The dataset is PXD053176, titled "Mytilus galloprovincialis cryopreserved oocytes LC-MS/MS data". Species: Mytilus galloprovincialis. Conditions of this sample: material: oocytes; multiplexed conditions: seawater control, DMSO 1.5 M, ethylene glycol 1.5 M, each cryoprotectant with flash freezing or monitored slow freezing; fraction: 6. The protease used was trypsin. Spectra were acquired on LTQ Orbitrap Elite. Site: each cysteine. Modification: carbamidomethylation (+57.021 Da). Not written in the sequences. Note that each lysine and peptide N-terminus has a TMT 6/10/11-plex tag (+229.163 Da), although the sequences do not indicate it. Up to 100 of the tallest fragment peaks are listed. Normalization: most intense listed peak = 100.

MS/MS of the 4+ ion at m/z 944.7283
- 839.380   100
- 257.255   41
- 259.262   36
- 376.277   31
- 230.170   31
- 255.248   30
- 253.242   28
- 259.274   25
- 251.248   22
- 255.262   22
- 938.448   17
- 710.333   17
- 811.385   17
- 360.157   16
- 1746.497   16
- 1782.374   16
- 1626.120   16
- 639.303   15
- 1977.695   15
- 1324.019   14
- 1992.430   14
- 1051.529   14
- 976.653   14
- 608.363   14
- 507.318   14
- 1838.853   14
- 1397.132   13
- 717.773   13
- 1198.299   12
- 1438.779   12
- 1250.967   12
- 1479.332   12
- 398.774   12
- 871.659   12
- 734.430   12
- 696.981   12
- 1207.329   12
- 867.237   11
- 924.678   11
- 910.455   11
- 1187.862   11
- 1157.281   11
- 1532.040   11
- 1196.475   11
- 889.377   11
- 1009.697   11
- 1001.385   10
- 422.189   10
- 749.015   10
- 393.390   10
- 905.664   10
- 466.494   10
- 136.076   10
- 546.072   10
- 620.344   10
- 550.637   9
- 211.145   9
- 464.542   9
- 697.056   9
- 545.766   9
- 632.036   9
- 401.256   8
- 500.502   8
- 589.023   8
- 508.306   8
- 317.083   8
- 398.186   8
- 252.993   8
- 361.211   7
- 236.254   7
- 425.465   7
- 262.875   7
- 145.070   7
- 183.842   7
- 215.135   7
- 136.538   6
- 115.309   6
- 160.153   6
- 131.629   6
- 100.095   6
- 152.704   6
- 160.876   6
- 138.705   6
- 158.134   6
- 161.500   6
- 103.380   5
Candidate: MYDAEVIPFDYQYGKYELGYTYTMK
Confidence in the match: high
Molecular formula: C169[13C]12H262N31[15N]3O49S2
Precursor error: +0.8 ppm
Explained intensity: 27%
Backbone bonds with an ion: 9 of 24
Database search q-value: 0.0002
Organism: Mytilus galloprovincialis
Precursor neutral mass: 3774.884 Da
Marked peaks: Imm-Y = 136.076, cleaved tag = 230.170, PFD internal = 360.157, b1 = 361.211, y1 = 376.277, y2 = 507.318, y3 = 608.363, b3 = 639.303, b4 = 710.333, a5 = 811.385, b5 = 839.380, a6 = 910.455, b6 = 938.448, b7 = 1051.529